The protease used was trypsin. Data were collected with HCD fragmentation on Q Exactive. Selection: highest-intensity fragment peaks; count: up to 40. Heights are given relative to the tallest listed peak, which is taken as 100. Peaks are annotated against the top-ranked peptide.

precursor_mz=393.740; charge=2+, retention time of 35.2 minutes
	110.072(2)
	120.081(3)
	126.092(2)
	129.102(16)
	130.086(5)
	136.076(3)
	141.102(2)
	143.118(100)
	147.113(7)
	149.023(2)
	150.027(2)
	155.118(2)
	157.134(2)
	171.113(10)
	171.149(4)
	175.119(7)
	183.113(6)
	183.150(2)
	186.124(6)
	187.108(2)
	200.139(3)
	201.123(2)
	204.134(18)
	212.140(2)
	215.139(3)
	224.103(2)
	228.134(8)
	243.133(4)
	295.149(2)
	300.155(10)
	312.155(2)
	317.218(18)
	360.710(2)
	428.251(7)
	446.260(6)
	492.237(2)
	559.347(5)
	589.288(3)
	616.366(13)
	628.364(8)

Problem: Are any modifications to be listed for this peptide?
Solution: Yes, the peptide has carbamidomethylation on the N-terminus.

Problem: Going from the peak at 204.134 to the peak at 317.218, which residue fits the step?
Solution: Spacing 113.084 -> leucine or isoleucine (L/I), residue mass 113.084.

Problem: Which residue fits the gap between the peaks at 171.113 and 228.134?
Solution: The gap comes to 57.021. The residue that fits is glycine (G), residue mass 57.021.

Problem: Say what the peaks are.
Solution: 147.113 is y1 +K, 204.134 is y2 +G, 317.218 is y3 +L, 446.260 is y4 +E, 559.347 is y5 +L, 616.366 is y6 +G, 171.113 is b1 +[Carbamidomethyl]-L, 228.134 is b2 +G, 129.102 is y1-H2O, 130.086 is y1-NH3, 186.124 is y2-H2O, 187.108 is y2-NH3, 428.251 is y4-H2O, 143.118 is a1, 200.139 is a2, 215.139 is internal LE-CO, 243.133 is internal LE, 300.155 is internal GLE

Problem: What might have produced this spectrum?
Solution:
1. [Carbamidomethyl]-LGLELGK	high, 90%

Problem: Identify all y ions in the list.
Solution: y1, y2, y3, y4, y5 and y6.

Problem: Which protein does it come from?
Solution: Ribose-phosphate pyrophosphokinase 1 (PRPS1, P60891), residues 23 to 29 (not unique: other genes encoding it, 2).